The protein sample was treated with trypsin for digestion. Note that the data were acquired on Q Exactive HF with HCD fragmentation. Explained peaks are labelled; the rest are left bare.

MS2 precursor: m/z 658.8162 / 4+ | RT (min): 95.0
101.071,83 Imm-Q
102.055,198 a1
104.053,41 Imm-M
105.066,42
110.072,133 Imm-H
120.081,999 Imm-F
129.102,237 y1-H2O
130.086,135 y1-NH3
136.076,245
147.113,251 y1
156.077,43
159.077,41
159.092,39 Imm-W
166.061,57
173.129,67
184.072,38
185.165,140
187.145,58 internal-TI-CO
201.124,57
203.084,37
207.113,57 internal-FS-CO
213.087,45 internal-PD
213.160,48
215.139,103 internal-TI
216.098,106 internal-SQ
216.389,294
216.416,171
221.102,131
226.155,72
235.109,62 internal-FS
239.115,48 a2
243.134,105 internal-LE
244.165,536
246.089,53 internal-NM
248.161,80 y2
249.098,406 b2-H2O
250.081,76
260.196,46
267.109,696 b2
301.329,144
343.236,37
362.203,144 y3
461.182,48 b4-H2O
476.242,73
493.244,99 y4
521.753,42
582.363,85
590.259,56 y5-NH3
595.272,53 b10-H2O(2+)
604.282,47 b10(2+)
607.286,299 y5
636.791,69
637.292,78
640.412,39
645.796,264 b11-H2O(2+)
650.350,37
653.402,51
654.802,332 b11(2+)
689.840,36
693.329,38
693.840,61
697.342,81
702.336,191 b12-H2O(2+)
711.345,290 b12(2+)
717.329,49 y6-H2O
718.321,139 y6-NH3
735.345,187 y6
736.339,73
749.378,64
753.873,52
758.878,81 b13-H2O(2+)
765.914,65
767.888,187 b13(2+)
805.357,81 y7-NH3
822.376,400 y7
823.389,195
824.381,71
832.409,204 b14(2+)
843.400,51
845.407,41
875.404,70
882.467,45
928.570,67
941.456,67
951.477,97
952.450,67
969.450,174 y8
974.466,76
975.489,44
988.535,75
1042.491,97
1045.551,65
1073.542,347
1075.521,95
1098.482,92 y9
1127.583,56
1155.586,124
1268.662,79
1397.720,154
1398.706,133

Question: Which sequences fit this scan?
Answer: EHPDAWTRVDTILEFSQNMNTK - very high, 99%

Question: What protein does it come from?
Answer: Exportin-1 (Xpo1, Q6P5F9), residues 55 to 76.

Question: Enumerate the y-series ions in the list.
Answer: y1, y2, y3, y4, y5, y6, y7, y8 and y9.

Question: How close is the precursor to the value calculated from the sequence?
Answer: m/z calculated: 658.8170. Resulting error: -1.2 ppm.

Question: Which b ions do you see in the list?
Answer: b2, b10, b11, b12, b13 and b14.